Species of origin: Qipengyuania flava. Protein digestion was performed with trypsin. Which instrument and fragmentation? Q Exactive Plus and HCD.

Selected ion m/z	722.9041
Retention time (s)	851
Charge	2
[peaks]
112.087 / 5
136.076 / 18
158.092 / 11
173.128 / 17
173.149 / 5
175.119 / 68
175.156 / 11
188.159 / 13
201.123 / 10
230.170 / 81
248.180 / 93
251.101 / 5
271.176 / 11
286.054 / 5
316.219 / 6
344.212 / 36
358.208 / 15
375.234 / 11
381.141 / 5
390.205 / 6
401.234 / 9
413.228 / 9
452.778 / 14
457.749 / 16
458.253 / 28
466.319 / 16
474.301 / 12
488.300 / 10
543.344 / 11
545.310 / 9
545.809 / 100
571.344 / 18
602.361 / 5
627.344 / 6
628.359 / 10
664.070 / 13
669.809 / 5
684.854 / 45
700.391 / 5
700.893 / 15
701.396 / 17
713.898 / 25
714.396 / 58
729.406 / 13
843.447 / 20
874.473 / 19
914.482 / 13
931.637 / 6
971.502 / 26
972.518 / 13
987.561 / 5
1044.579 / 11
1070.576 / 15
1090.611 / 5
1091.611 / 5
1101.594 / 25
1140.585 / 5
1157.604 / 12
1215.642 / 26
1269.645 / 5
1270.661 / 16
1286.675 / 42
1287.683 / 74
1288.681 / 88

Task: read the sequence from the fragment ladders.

Neutral mass 1443.794 Da (precursor m/z 722.9041, 2+).

y ladder (C-terminus first), start = water + proton (19.018):
y1 175.119: +156.101 = R
y3 375.234: +200.115 = possibly L/I + S, or T + V
y4 474.301: +99.067 = V
y 602.361: +128.060 = possibly Q, or A + G
y 874.473: +272.112 = unidentified residues
y 987.561: +113.088 = L/I
y 1044.579: +57.018 = G
y 1101.594: +57.015 = G
Whole peptide (MH+) minus the last y ion: 343.21 = N with the terminal +229.16

Stepping through the b ions from the N-terminus, beginning from a proton (1.007):
b1 344.212: +343.205 = N with the terminal +229.16
b2 401.234: +57.022 = G
b3 458.253: +57.019 = G
b4 571.344: +113.091 = L/I
b5 628.359: +57.015 = G
b6 729.406: +101.047 = T
b7 843.447: +114.041 = N
b8 914.482: +71.035 = A
b9 971.502: +57.020 = G
b10 1070.576: +99.074 = V
b11 1157.604: +87.028 = S
Spacing between the final b ion and MH+ minus water: 269.19 = possibly L/I + R

The complement of y 175.119 lies 113.09 from b 1157.604: L/I

Match: (tmt)-NGGIGTNAGVSIR, calculated mass 1443.800 Da. Note that the steps do not separate L from I.

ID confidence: high
Annotation: y1+ (175.12), y3+ (375.23), y4+ (474.30), y6+ (602.36), y9+ (874.47), y10+ (987.56), y11+ (1044.58), y12+ (1101.59), b1+ (344.21), b2+ (401.23), b3+ (458.25), b4+ (571.34), b5+ (628.36), b6+ (729.41), b7+ (843.45), b8+ (914.48), b9+ (971.50), b10+ (1070.58), b11+ (1157.60), y1-NH3+ (158.09), y2-NH3+ (271.18), y3-NH3+ (358.21), b11-NH3+ (1140.59), a1+ (316.22), a4+ (543.34), p-H2O++ (713.90), p-NH3++ (714.40), immonium R-NH3 (112.09), whole tag (230.17)